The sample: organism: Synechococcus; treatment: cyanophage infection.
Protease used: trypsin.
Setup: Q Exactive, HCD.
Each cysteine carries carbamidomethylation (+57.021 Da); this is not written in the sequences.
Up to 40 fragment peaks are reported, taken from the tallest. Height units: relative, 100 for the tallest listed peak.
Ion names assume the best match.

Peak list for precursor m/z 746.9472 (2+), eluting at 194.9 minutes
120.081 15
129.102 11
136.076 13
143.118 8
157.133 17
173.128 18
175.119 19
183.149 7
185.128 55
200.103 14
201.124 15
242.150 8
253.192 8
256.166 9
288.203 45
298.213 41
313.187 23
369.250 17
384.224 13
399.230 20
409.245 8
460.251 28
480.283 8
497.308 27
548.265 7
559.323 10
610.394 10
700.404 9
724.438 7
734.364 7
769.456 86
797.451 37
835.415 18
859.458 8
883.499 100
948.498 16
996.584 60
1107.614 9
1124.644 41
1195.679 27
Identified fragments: none
Call: no peptide assigned